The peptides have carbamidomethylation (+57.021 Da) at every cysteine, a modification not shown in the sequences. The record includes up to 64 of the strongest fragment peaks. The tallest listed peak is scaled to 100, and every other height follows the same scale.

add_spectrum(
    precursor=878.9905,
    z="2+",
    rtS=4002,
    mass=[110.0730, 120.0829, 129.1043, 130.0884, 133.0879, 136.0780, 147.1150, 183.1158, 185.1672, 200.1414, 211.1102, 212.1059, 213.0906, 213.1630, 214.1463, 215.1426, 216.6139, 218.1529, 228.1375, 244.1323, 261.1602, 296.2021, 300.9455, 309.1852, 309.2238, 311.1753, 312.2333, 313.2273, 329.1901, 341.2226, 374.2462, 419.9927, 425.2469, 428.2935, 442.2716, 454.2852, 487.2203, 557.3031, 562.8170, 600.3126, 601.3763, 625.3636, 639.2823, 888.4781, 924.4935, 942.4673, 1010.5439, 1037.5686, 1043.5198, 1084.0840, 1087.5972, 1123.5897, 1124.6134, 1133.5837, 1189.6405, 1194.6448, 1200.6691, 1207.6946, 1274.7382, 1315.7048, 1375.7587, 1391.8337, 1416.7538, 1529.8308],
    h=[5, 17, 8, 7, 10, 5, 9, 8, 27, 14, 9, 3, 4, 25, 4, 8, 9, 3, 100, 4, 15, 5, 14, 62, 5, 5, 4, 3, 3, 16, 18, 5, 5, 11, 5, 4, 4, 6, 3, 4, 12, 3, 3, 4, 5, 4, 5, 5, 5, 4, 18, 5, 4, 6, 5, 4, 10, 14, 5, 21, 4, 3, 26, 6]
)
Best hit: LNITDIN[-17.0265]EFINILNK
ID confidence: 0.70
Measured neutral mass: 1755.966 Da
Matched peaks: 228.1375 -> b2, 1416.7538 -> y12, 1315.7048 -> y11, 1087.5972 -> y9, 374.2462 -> y3, 120.0829 -> imm F, 341.2226 -> b3, 261.1602 -> y2, 200.1414 -> a2, 601.3763 -> y5, 1200.6691 -> y10, 147.1150 -> y1, 211.1102 -> b2-17, 129.1043 -> y1-18, 215.1426 -> int. IT, 130.0884 -> y1-17, 557.3031 -> b5, 1529.8308 -> y13, 1043.5198 -> b9, 442.2716 -> b4, 425.2469 -> b4-17, 244.1323 -> y2-17, 313.2273 -> a3

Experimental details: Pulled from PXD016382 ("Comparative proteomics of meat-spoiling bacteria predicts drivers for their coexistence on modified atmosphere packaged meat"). The digestion used trypsin. Spectra from Q Exactive HF-X, fragmentation method HCD.